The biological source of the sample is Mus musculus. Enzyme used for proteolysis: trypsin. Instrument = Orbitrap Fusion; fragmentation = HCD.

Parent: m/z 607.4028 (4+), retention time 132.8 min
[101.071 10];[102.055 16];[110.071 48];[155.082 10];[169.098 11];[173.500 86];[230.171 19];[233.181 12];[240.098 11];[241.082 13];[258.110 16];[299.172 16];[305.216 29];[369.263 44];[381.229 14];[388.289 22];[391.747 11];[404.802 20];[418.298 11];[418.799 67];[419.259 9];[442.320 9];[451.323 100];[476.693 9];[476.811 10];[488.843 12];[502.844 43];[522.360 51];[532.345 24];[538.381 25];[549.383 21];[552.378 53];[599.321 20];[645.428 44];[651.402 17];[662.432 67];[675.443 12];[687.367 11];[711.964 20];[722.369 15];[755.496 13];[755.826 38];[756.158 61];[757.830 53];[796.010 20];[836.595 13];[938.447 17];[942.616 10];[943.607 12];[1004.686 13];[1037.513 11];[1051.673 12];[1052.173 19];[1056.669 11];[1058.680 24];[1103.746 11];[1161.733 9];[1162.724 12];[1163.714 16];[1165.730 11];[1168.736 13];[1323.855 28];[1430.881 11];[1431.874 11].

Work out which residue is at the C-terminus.
Residue: lysine (K).

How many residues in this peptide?
A total of 11 residues.

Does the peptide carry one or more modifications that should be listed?
Reportable modification: yes; a TMTpro tag on the N-terminus, a TMTpro tag on K1, a TMTpro tag on K10 and a TMTpro tag on K11.

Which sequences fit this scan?
[TMTpro]-K[TMTpro]VPAVPETLK[TMTpro]K[TMTpro]
Estimated confidence: near certain
Other contenders: none close

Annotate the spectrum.
ion	m/z
y1	451.323
b2 2+	418.799
y6 2+	662.432
b5 2+	552.378
b1 2+	369.263
b4 2+	502.844
tag ion	305.216
y6	1323.855
y4 2+	549.383
y7 2+	711.964
y9 2+	796.010
immonium E	102.055
b4	1004.686
b2	836.595
b5	1103.746
b8 M+1	1431.874
b8	1430.881
y2 2+	442.320

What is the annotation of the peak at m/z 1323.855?
That's y6 at m/z 1323.855, in other words the last 6 residues (PETLKK), charge 1+.

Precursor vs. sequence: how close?
Since the calculated m/z is 607.4017, the error works out to +1.7 ppm.